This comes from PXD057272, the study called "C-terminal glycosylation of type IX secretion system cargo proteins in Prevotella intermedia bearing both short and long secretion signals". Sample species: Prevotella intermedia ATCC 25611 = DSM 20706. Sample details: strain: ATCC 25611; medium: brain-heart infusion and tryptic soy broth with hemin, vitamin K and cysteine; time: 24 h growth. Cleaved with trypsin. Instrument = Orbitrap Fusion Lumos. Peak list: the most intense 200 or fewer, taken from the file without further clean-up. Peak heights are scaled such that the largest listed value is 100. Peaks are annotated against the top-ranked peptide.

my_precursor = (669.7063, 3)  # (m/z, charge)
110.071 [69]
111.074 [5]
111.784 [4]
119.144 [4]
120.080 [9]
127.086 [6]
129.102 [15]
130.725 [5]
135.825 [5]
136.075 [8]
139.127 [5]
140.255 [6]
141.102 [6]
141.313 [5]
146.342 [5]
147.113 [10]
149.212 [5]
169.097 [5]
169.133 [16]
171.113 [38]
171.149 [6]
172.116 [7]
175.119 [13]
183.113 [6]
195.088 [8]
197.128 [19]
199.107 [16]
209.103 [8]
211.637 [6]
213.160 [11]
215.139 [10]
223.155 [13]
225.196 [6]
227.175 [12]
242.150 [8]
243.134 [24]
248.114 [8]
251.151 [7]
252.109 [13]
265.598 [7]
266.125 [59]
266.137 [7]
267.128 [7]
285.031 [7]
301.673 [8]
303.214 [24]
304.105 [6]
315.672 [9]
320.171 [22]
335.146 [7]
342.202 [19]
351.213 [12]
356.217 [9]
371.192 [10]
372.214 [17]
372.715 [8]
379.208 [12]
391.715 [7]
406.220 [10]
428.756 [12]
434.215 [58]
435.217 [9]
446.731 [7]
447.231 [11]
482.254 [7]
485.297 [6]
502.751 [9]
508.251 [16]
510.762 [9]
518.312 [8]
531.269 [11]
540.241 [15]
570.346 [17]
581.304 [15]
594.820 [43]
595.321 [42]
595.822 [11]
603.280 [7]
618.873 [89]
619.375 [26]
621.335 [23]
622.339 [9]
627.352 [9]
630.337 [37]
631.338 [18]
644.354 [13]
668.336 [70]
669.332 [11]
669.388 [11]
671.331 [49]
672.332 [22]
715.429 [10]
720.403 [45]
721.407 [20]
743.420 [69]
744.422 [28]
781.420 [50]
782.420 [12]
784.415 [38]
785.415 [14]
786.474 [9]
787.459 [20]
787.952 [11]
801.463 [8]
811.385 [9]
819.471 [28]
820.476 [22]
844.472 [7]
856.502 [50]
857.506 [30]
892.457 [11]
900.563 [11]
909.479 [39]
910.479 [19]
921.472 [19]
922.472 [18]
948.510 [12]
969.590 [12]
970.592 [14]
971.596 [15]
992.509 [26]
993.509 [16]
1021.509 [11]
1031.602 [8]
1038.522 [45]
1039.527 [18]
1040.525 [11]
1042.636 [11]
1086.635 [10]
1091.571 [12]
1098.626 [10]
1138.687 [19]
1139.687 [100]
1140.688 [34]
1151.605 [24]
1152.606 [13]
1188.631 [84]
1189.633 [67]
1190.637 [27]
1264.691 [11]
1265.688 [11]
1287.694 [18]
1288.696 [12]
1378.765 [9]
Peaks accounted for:
mz,ion
175.119,y1 +R
671.331,y4 +WYF
784.415,y5 +I
921.472,y6 +H
992.509,y7 +A
1091.571,y8 +V
1188.631,y9 +P
594.820,y9^2+
1287.694,y10 +V
644.354,y10^2+
266.125,b3 +AGH
379.208,b4 +I
508.251,b5 +E
621.335,b6 +L
720.403,b7 +V
819.471,b8 +V
1086.635,b11 +PVA
248.114,b3-18
801.463,b8-18
351.213,a4
342.202,internal-ELV
356.217,internal-IEL
518.312,internal-PVAHI
110.071,immonium H
120.080,immonium F
136.075,immonium Y
111.074,immonium H isotope
267.128,b3 isotope
595.321,y9^2+ isotope
595.822,y9^2+ 2nd isotope
622.339,b6 isotope
672.332,y4 isotope
721.407,b7 isotope
785.415,y5 isotope
820.476,b8 isotope
922.472,y6 isotope
993.509,y7 isotope
1189.633,y9 isotope
1190.637,y9 2nd isotope
1288.696,y10 isotope
Assignment: AGHIELVVPVAHIWYFR (near certain, 99%)
Mods: none
Molecular formula: C98H143N25O21
Error: +4.0 ppm
Matched intensity: 36%
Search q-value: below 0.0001
Protein match: DNA-directed RNA polymerase subunit beta' (rpoC, A0A2G9IHY2)
Location: 98-114
Stretches of unproven order: A1-H3, W14-F16